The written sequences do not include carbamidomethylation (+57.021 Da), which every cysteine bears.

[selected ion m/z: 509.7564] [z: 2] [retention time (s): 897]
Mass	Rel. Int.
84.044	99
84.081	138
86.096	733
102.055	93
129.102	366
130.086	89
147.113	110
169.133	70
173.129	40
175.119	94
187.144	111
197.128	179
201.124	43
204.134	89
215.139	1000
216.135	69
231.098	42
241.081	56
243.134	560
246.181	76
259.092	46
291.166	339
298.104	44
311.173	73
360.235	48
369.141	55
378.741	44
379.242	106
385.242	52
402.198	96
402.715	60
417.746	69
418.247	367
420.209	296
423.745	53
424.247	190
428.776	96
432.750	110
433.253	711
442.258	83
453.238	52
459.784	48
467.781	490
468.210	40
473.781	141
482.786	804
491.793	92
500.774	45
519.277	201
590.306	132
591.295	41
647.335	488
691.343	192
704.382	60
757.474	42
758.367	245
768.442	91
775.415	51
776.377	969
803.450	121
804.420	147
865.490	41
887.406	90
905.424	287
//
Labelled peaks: 147.113 = y1; 204.134 = y2; 291.166 = y3; 420.209 = y4; 519.277 = y5; 647.335 = y7; 776.377 = y8; 905.424 = y9; 243.134 = b2; 129.102 = y1-H2O; 130.086 = y1-NH3; 402.198 = y4-H2O; 758.367 = y8-H2O; 887.406 = y9-H2O; 215.139 = a2; 231.098 = EE-CO internal; 241.081 = EE-H2O internal; 259.092 = EE internal; 84.044 = Imm-E-H2O; 84.081 = Imm-K-NH3; 86.096 = Imm-L/I; 102.055 = Imm-E
Suggested sequence: LEEGAVESGK (very high)
Mods: none
Theoretical neutral mass: 1017.4979 Da
Share of listed intensity explained: 54%
Backbone bonds with an ion: 8 of 9
Observed mass: 1017.498 Da
Order not shown by the fragments: G4-A5

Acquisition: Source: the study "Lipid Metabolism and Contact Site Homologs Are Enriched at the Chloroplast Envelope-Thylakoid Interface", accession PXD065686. The specimen is from Lathyrus oleraceus. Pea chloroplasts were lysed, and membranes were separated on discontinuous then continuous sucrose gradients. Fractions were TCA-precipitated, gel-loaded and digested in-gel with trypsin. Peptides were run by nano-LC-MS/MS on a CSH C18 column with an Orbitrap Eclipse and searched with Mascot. Sample details: material: chloroplast membrane fraction; extract: sucrose gradient membrane fraction, in-gel tryptic digest. Peptides were generated by digestion with trypsin. The measurements were made on Orbitrap Eclipse.